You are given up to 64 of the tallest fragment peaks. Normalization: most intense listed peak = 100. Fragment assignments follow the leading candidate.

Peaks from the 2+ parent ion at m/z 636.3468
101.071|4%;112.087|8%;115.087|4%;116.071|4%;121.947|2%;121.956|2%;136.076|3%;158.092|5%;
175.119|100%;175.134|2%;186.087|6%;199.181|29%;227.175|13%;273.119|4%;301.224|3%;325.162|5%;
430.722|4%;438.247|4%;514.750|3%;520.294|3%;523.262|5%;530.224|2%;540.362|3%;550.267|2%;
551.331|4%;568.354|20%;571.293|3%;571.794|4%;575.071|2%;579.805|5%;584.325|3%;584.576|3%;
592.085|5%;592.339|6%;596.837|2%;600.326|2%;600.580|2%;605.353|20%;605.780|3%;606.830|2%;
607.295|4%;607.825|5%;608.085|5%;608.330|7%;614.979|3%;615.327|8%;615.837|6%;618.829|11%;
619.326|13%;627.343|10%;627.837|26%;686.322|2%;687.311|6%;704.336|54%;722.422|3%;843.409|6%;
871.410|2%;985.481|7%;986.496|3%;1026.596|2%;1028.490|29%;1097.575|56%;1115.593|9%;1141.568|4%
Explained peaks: imm(Q) = 101.071, imm(R-NH3) = 112.087, imm(Y) = 136.076, y1-NH3 = 158.092, y1 = 175.119, internal GQ = 186.087, a2 = 199.181, b2 = 227.175, y2-NH3 = 273.119, y7(2+) = 430.722, y9-NH3(2+) = 514.750, y9(2+) = 523.262, internal PGPYD = 530.224, a5 = 540.362, y4 = 550.267, b5-NH3 = 551.331, b5 = 568.354, y10-NH3(2+) = 571.293, y10-NH3(2+) 13C = 571.794, y10(2+) = 579.805, p-H2O(2+) = 627.343, p-NH3(2+) = 627.837, y6-H2O = 686.322, y6-NH3 = 687.311, y6 = 704.336, y7-NH3 = 843.409, y9-NH3 = 1028.490, b10 = 1097.575, y10-NH3 = 1141.568
ID: LLGQRPGPYDR
Confidence: 99%
Modifications: none | Cleavages seen: 6 of 10 | Protein: Heterogeneous nuclear ribonucleoprotein H3 (HNRNPH3, P31942) | Species: Homo sapiens | Order not shown by the fragments: G3-Q4, P6-G7, P8-D10

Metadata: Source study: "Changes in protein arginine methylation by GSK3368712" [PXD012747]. The sample originates from Homo sapiens. The study asks how inhibiting Type I protein arginine methyltransferases with GSK3368712 changes arginine methylation in cancer cell lines. Cells were treated with DMSO, GSK3368712, the PRMT5 inhibitor GSK3203591 or both for 4 days. Methylated peptides were enriched with antibodies against monomethyl, asymmetric dimethyl and symmetric dimethyl arginine. The peptides come from proteins digested with trypsin. MS2 fragmentation method: HCD.